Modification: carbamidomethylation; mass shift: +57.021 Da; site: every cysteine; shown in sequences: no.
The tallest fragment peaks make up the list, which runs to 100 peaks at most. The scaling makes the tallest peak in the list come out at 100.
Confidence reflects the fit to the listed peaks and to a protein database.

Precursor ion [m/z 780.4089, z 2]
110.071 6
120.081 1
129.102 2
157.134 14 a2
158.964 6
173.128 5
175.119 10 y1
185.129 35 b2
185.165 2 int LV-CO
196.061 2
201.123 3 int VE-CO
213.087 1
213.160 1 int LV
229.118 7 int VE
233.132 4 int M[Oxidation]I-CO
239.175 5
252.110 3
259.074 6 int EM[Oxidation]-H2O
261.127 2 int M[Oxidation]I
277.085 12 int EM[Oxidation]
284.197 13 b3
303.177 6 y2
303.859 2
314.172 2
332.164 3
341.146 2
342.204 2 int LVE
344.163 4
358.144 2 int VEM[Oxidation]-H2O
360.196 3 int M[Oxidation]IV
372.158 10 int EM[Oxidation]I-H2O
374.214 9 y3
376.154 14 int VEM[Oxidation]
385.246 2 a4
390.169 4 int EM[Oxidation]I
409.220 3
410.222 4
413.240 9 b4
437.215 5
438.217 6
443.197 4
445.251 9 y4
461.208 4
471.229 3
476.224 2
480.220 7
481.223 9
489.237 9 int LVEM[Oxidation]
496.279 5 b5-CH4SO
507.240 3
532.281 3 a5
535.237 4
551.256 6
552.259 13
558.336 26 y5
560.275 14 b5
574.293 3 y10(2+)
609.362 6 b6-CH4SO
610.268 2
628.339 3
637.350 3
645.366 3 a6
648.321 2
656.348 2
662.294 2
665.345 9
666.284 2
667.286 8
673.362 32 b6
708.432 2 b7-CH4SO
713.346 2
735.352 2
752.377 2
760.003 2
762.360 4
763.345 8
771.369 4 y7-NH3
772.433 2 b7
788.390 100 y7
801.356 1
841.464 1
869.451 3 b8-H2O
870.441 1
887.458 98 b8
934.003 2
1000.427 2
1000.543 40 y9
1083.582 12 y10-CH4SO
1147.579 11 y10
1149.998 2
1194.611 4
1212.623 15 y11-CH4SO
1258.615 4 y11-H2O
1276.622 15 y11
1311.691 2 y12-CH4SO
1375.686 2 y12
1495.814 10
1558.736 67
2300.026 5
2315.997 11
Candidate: ALVEM[Oxidation]IVN[Deamidated]DLAAQR, 98%
Molecular formula: C66H114N18O23S
Theoretical neutral mass: 1558.8025 Da
Precursor mass error: +0.5 ppm
Protein: Uncharacterized protein (NVIE_020970, A0A060HLJ3)
Position in protein: 36-49
Stretches of unproven order: A1-L2

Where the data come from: The sample was sourced from Nitrososphaera viennensis EN76. The proteins underwent trypsin digestion. These spectra were measured on Q Exactive HF. The software merged each recognised isotope cluster into one peak at charge 1.